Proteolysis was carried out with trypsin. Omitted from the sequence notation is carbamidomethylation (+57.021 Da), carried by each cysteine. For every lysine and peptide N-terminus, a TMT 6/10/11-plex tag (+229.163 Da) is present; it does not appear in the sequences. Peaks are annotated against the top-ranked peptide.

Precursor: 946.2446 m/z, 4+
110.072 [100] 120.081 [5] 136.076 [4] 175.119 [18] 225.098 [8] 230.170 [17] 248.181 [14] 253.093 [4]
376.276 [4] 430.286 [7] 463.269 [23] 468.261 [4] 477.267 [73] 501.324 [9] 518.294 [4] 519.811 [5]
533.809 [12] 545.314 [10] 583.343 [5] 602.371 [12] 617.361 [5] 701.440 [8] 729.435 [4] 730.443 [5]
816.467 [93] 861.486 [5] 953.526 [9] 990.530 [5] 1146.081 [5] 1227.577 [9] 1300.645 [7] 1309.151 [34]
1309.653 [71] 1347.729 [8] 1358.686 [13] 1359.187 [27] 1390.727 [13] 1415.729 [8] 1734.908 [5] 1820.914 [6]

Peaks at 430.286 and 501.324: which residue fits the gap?
The gap amounts to 71.038; the matching residue is alanine (A) at residue mass 71.037.

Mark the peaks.
y1 175.119, y4 518.294, y5 617.361, y6 730.443, y7 861.486, y8 990.530, y12 1390.727, y16 1820.914, y23 2+ 1309.151, y24 2+ 1358.686, b2 430.286, b3 501.324, b4 602.371, b5 701.440, b6 816.467, b7 953.526, b7 2+ 477.267, b8 2+ 533.809, b9 2+ 583.343, y23-NH3 2+ 1300.645, b7-H2O 2+ 468.261, internal-DH-CO 225.098, internal-DH 253.093, Imm-H 110.072, Imm-F 120.081, tag ion 230.170, y23 2+ M+1 1309.653, y24 2+ M+1 1359.187

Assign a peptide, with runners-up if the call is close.
TVATVDHIVPTENQARPFADSLAEEMIVTLER (confidence 0.99)

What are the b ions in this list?
b2, b3, b4, b5, b6, b7, b8 and b9.

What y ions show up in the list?
y1, y4, y5, y6, y7, y8, y12, y16, y23 and y24.